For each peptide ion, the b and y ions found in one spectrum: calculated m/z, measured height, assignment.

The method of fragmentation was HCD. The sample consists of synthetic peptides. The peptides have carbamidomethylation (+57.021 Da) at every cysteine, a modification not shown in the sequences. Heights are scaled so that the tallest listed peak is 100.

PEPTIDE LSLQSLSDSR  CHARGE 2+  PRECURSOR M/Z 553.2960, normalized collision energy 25
175.12; 1 = y1 / 201.12; 26 = b2 /
262.15; 26 = y2 / 314.21; 5 = b3 /
377.18; 7 = y3 / 396.70; 11 = y7(2+) /
442.27; 16 = b4 / 453.24; 42 = y8(2+) /
464.21; 34 = y4 / 496.75; 6 = y9(2+) /
529.30; 6 = b5 / 577.29; 25 = y5 /
642.38; 3 = b6 / 664.33; 100 = y6 /
792.38; 54 = y7 / 844.44; 3 = b8 /
905.47; 24 = y8 / 992.50; 21 = y9

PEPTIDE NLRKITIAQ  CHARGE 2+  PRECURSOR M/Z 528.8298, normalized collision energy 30
147.08; 100 = y1 / 218.11; 99 = y2 /
228.13; 10 = b2 / 331.20; 8 = y3 /
363.73; 5 = b6(2+) / 384.24; 6 = b3 /
420.28; 19 = b7(2+) / 432.25; 7 = y4 /
455.80; 37 = b8(2+) / 512.33; 10 = b4 /
625.41; 24 = b5 / 726.46; 24 = b6 /
829.53; 5 = y7 / 839.55; 61 = b7 /
910.58; 78 = b8

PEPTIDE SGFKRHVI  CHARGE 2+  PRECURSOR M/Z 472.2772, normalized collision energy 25
132.10; 1 = y1 / 145.06; 1 = b2 /
231.17; 8 = y2 / 292.13; 2 = b3 /
326.72; 3 = y5(2+) / 357.20; 10 = b6(2+) /
368.23; 4 = y3 / 400.25; 11 = y6(2+) /
406.73; 100 = b7(2+) / 428.76; 9 = y7(2+) /
524.33; 8 = y4 / 576.33; 4 = b5 /
652.43; 9 = y5 / 713.38; 11 = b6 /
799.49; 2 = y6 / 812.45; 1 = b7